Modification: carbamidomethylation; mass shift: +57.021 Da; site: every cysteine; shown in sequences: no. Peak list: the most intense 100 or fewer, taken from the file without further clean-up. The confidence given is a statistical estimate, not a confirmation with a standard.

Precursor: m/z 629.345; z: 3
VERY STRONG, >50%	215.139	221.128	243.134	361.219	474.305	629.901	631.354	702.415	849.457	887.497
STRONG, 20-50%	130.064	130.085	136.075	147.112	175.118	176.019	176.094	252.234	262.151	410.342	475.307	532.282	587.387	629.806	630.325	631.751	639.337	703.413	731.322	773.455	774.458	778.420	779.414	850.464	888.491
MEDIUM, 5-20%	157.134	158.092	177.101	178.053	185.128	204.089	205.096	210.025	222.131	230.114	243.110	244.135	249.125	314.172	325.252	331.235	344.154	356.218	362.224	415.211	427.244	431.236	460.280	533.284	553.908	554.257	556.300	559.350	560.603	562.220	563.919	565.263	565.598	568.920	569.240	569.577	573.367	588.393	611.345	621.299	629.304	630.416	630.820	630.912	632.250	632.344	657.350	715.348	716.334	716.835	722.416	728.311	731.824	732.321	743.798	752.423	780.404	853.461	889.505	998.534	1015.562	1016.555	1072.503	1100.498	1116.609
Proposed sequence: LEIAETLTQNADLIVSR 0.99
Theoretical neutral mass: 1885.0157 Da; Cleavages seen: 14 of 16; From protein: Phycobiliprotein ApcE (apcE, Q55544)
Peaks accounted for: 157.134 (IA-28 internal), 158.092 (y1-17), 175.118 (y1), 185.128 (IA internal), 215.139 (a2), 230.114 (TQ internal), 243.110 (QN internal), 243.134 (b2), 244.135 (b2 isotope), 262.151 (y2), 314.172 (EIA internal), 344.154 (TQN internal), 356.218 (b3), 361.219 (y3), 362.224 (y3 isotope), 474.305 (y4), 475.307 (y4 isotope), 556.300 (b5), 587.387 (y5), 588.393 (y5 isotope), 639.337 (b6-18), 657.350 (b6), 702.415 (y6), 703.413 (y6 isotope), 752.423 (b7-18), 773.455 (y7), 774.458 (y7 isotope), 853.461 (b8-18), 887.497 (y8), 998.534 (y9-17), 1015.562 (y9), 1116.609 (y10)

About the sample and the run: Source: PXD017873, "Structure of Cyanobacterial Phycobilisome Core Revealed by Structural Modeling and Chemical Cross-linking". Biological source: Synechocystis sp. PCC 6803 substr. GT-S. The study aims to model the structure of the cyanobacterial phycobilisome core and its coupling to the photosystems. Isolated phycobilisome core preparations were cross-linked with an isotope-coded cross-linker, and the cross-links were identified by mass spectrometry. The cross-link restraints were combined with homology modeling. Experimental condition: treatment: BS3 chemical cross-linking. The peptides result from digestion with trypsin. The instrument was Q Exactive HF.